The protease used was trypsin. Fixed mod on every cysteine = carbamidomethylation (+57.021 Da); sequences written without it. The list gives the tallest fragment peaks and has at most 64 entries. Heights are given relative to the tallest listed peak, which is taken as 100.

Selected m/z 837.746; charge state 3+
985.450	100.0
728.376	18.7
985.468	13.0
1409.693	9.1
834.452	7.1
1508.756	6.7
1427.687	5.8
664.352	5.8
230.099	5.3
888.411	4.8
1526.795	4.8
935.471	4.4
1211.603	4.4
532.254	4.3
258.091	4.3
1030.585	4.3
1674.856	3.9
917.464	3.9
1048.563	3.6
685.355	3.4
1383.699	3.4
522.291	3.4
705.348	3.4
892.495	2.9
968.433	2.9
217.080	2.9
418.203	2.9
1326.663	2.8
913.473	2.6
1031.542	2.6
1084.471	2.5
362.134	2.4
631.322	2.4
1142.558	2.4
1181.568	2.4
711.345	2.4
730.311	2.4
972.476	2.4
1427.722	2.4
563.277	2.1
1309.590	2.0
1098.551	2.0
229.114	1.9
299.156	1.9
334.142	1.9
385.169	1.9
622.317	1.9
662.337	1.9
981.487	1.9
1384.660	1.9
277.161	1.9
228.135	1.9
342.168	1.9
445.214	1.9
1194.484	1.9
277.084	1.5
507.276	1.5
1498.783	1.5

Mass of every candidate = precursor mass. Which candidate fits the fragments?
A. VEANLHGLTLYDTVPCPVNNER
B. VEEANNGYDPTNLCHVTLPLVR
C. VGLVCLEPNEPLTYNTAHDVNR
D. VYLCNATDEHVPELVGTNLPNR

Answer A: VEANLHGLTLYDTVPCPVNNER. Matching the b and y ions to the spectrum gives 15 for A, 1 for B, 2 for C and 0 for D.

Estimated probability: 99%
What each peak is:
418.203 y3
532.254 y4
631.322 y5
728.376 y6
888.411 y7
985.450 y8
229.114 b2
664.352 b6
834.452 b8
935.471 b9
1048.563 b10
1211.603 b11
1326.663 b12
1427.722 b13
1526.795 b14
711.345 y6-NH3
968.433 y8-NH3
917.464 b9-H2O
1030.585 b10-H2O
1031.542 b10-NH3
1409.693 b13-H2O
705.348 b13-H2O^2
1508.756 b14-H2O
981.487 b18-H2O^2
1498.783 a14
217.080 DT internal
228.135 NL internal
230.099 PC-CO internal
258.091 PC internal
277.161 LY internal